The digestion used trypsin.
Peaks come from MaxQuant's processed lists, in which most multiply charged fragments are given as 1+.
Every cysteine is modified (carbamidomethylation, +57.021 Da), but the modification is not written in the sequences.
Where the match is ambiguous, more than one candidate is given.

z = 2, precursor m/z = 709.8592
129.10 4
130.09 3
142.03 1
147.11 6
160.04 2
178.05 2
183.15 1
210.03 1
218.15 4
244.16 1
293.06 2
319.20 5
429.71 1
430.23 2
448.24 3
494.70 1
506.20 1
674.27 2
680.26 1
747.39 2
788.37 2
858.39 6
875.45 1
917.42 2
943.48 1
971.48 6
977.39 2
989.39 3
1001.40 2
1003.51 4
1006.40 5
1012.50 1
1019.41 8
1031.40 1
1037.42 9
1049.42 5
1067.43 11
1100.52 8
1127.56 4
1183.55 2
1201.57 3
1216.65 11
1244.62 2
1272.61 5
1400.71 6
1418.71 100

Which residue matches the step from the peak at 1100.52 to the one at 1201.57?
The two peaks differ by 101.05; this matches threonine (T), residue mass 101.05.

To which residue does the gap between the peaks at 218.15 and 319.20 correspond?
Peak-to-peak difference 101.05; matches threonine (T), residue mass 101.05.

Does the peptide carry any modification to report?
The answer is no.

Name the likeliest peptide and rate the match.
1) SDAERDLAIETAK, confident

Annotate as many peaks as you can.
129.10 is y1-18 | 130.09 is y1-17 | 147.11 is y1 | 218.15 is y2 | 319.20 is y3 | 430.23 is y4-18 | 448.24 is y4 | 674.27 is b6 | 858.39 is b8 | 943.48 is a9 | 971.48 is b9 | 1100.52 is b10 | 1183.55 is b11-18 | 1201.57 is b11 | 1216.65 is y11 | 1244.62 is a12 | 1272.61 is b12 | 1418.71 is precursor